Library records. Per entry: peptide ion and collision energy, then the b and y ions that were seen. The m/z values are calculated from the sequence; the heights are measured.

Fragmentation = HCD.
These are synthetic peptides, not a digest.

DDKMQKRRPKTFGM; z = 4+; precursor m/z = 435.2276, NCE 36
- 150.058 / 100 = y_1
- 207.080 / 22 = y_2
- 231.061 / 13 = b_2
- 353.522 / 2 = b_8^3+
- 374.218 / 2 = y_9^3+
- 418.726 / 11 = y_7^2+
- 460.585 / 17 = y_11^3+
- 462.254 / 4 = b_11^3+
- 490.197 / 2 = b_4
- 503.283 / 32 = y_12^3+
- 511.277 / 19 = b_12^3+
- 529.780 / 3 = b_8^2+
- 530.284 / 98 = b_13^3+
- 541.625 / 17 = y_13^3+
- 583.291 / 5 = y_5
- 624.853 / 11 = y_10^2+
- 690.374 / 8 = y_11^2+
- 692.878 / 2 = b_11^2+
- 754.421 / 2 = y_12^2+
- 794.922 / 2 = b_13^2+

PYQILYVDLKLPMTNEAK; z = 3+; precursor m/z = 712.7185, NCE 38
- 147.113 / 35 = y_1
- 218.150 / 18 = y_2
- 261.123 / 43 = b_2
- 389.182 / 81 = b_3
- 395.692 / 5 = y_7^2+
- 461.235 / 12 = y_4
- 502.266 / 33 = b_4
- 562.283 / 23 = y_5
- 615.350 / 20 = b_5
- 693.324 / 12 = y_6
- 761.403 / 7 = y_13^2+
- 778.413 / 6 = b_6
- 790.376 / 100 = y_7
- 903.460 / 39 = y_8
- 1031.555 / 11 = y_9
- 1259.666 / 6 = y_11

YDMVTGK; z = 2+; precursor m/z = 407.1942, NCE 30
- 147.113 / 16 = y_1
- 204.134 / 41 = y_2
- 279.098 / 36 = b_2
- 305.182 / 100 = y_3
- 404.250 / 34 = y_4
- 410.138 / 5 = b_3
- 535.291 / 65 = y_5
- 650.318 / 79 = y_6

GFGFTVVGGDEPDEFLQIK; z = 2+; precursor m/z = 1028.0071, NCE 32
- 147.113 / 8 = y_1
- 205.097 / 25 = b_2
- 260.197 / 15 = y_2
- 262.119 / 36 = b_3
- 388.255 / 18 = y_3
- 409.187 / 12 = b_4
- 501.340 / 30 = y_4
- 510.235 / 15 = b_5
- 609.303 / 16 = b_6
- 648.408 / 25 = y_5
- 674.325 / 2 = y_12^2+
- 708.372 / 5 = b_7
- 723.859 / 2 = y_13^2+
- 765.393 / 2 = b_8
- 777.451 / 24 = y_6
- 892.477 / 3 = y_7
- 989.530 / 58 = y_8
- 1066.484 / 2 = b_11
- 1118.573 / 22 = y_9
- 1233.600 / 8 = y_10
- 1290.621 / 25 = y_11
- 1347.643 / 100 = y_12
- 1407.606 / 1 = b_14
- 1446.711 / 59 = y_13
- 1545.780 / 14 = y_14
- 1646.827 / 9 = y_15
- 1795.817 / 1 = b_17

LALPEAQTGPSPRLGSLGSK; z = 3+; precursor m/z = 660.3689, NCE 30
- 147.113 / 9 = y_1
- 185.128 / 37 = b_2
- 234.145 / 3 = y_2
- 298.213 / 7 = b_3
- 578.328 / 8 = y_12^2+
- 628.852 / 13 = y_13^2+
- 659.859 / 37 = b_13^2+
- 692.881 / 8 = y_14^2+
- 728.399 / 23 = y_15^2+
- 792.921 / 19 = y_16^2+
- 841.447 / 100 = y_17^2+
- 897.989 / 9 = y_18^2+
- 1098.627 / 4 = y_11
- 1155.648 / 4 = y_12
- 1256.696 / 4 = y_13

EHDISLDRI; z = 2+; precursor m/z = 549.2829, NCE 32
- 132.102 / 4 = y_1
- 267.109 / 47 = b_2
- 288.203 / 17 = y_2
- 348.172 / 1 = b_6^2+
- 382.136 / 27 = b_3
- 403.230 / 9 = y_3
- 483.736 / 16 = b_8^2+
- 484.762 / 36 = y_8^2+
- 495.220 / 4 = b_4
- 516.314 / 12 = y_4
- 582.252 / 1 = b_5
- 603.346 / 81 = y_5
- 716.430 / 48 = y_6
- 810.363 / 1 = b_7
- 831.457 / 100 = y_7
- 968.516 / 1 = y_8

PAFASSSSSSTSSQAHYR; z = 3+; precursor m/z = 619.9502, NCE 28
- 169.097 / 78 = b_2
- 175.119 / 9 = y_1
- 238.124 / 5 = y_3^2+
- 316.166 / 40 = b_3
- 338.182 / 19 = y_2
- 381.188 / 8 = y_6^2+
- 387.203 / 22 = b_4
- 424.704 / 12 = y_7^2+
- 474.235 / 11 = b_5
- 475.241 / 26 = y_3
- 518.744 / 13 = y_9^2+
- 546.278 / 27 = y_4
- 561.267 / 5 = b_6
- 562.260 / 11 = y_10^2+
- 605.776 / 14 = y_11^2+
- 649.292 / 26 = y_12^2+
- 674.337 / 14 = y_5
- 692.808 / 27 = y_13^2+
- 736.324 / 80 = y_14^2+
- 760.834 / 7 = b_16^2+
- 761.369 / 29 = y_6
- 771.843 / 60 = y_15^2+
- 822.363 / 8 = b_9
- 845.377 / 100 = y_16^2+
- 848.401 / 35 = y_7
- 880.895 / 40 = y_17^2+
- 949.449 / 19 = y_8
- 1036.481 / 12 = y_9
- 1123.513 / 10 = y_10
- 1210.545 / 7 = y_11
- 1297.577 / 4 = y_12
- 1384.609 / 3 = y_13

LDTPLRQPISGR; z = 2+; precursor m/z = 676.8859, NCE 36
- 175.119 / 11 = y_1
- 229.118 / 10 = b_2
- 232.140 / 2 = y_2
- 319.172 / 4 = y_3
- 330.166 / 2 = b_3
- 407.238 / 2 = y_7^2+
- 412.735 / 1 = b_7^2+
- 432.257 / 1 = y_4
- 512.307 / 8 = y_9^2+
- 529.309 / 17 = y_5
- 562.830 / 100 = y_10^2+
- 620.344 / 1 = y_11^2+
- 657.368 / 10 = y_6
- 696.404 / 3 = b_6
- 824.462 / 3 = b_7
- 921.515 / 1 = b_8
- 1034.599 / 1 = b_9
- 1121.631 / 1 = b_10
- 1178.653 / 1 = b_11

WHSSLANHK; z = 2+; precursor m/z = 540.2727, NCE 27
- 147.113 / 33 = y_1
- 284.172 / 4 = y_2
- 324.146 / 91 = b_2
- 411.178 / 12 = b_3
- 447.233 / 63 = y_8^2+
- 669.368 / 21 = y_6
- 756.400 / 100 = y_7
- 893.459 / 5 = y_8
- 933.433 / 15 = b_8

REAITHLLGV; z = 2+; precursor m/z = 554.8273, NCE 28
- 118.086 / 1 = y_1
- 175.108 / 3 = y_2
- 286.151 / 1 = b_2
- 288.192 / 6 = y_3
- 354.693 / 100 = b_6^2+
- 357.188 / 1 = b_3
- 401.276 / 2 = y_4
- 411.235 / 98 = b_7^2+
- 467.777 / 37 = b_8^2+
- 470.272 / 4 = b_4
- 496.288 / 22 = b_9^2+
- 538.335 / 2 = y_5
- 571.320 / 13 = b_5
- 639.382 / 1 = y_6
- 708.379 / 29 = b_6
- 821.463 / 10 = b_7
- 934.547 / 1 = b_8
- 952.546 / 1 = y_9

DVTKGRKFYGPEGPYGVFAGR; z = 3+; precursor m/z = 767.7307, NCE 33
- 175.119 / 34 = y_1
- 215.103 / 27 = b_2
- 232.140 / 6 = y_2
- 303.178 / 7 = y_3
- 316.150 / 6 = b_3
- 393.235 / 3 = b_7^2+
- 433.730 / 21 = y_8^2+
- 450.246 / 35 = y_4
- 462.240 / 7 = y_9^2+
- 466.769 / 9 = b_8^2+
- 548.301 / 14 = b_9^2+
- 549.314 / 17 = y_5
- 575.288 / 27 = y_11^2+
- 576.812 / 16 = b_10^2+
- 603.799 / 10 = y_12^2+
- 606.336 / 69 = y_6
- 625.338 / 8 = b_11^2+
- 657.368 / 4 = b_6
- 685.330 / 5 = y_13^2+
- 689.859 / 33 = b_12^2+
- 718.370 / 25 = b_13^2+
- 766.896 / 8 = b_14^2+
- 769.399 / 41 = y_7
- 785.463 / 9 = b_7
- 822.912 / 4 = y_15^2+
- 848.428 / 10 = b_15^2+
- 866.452 / 79 = y_8
- 876.939 / 6 = b_16^2+
- 900.963 / 7 = y_16^2+
- 923.473 / 100 = y_9
- 926.473 / 13 = b_17^2+
- 929.473 / 52 = y_17^2+
- 932.531 / 9 = b_8
- 993.521 / 33 = y_18^2+
- 1035.526 / 14 = b_19^2+
- 1044.045 / 56 = y_19^2+
- 1052.516 / 21 = y_10
- 1095.595 / 13 = b_9
- 1149.569 / 12 = y_11
- 1152.616 / 21 = b_10
- 1206.590 / 19 = y_12
- 1369.654 / 5 = y_13

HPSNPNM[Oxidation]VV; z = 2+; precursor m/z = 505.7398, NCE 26
- 118.086 / 3 = y_1
- 217.155 / 10 = y_2
- 235.119 / 3 = b_2
- 324.148 / 20 = b_6^2+
- 364.190 / 1 = y_3
- 397.666 / 100 = b_7^2+
- 436.194 / 5 = b_4
- 447.200 / 6 = b_8^2+
- 533.247 / 1 = b_5
- 575.286 / 2 = y_5
- 647.290 / 12 = b_6
- 794.325 / 36 = b_7
- 893.393 / 7 = b_8

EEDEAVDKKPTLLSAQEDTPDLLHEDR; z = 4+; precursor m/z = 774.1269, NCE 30
- 175.119 / 39 = y_1
- 186.087 / 4 = y_4^3+
- 259.092 / 22 = b_2
- 278.627 / 31 = y_4^2+
- 290.146 / 26 = y_2
- 335.169 / 4 = y_5^2+
- 374.119 / 14 = b_3
- 391.711 / 18 = y_6^2+
- 419.188 / 35 = y_3
- 449.225 / 4 = y_7^2+
- 497.751 / 78 = y_8^2+
- 503.162 / 10 = b_4
- 548.275 / 35 = y_9^2+
- 556.247 / 84 = y_4
- 574.199 / 19 = b_5
- 605.789 / 13 = y_10^2+
- 669.331 / 49 = y_5
- 670.310 / 34 = y_11^2+
- 673.268 / 3 = b_6
- 678.338 / 5 = b_12^2+
- 734.339 / 14 = y_12^2+
- 782.416 / 36 = y_6
- 788.294 / 4 = b_7
- 813.374 / 41 = y_14^2+
- 864.449 / 4 = y_23^3+
- 897.442 / 24 = y_7
- 942.465 / 5 = b_17^2+
- 994.495 / 100 = y_8
- 999.979 / 11 = b_18^2+
- 1025.508 / 12 = y_18^2+
- 1044.484 / 10 = b_9
- 1095.543 / 23 = y_9
- 1210.570 / 17 = y_10
- 1339.612 / 14 = y_11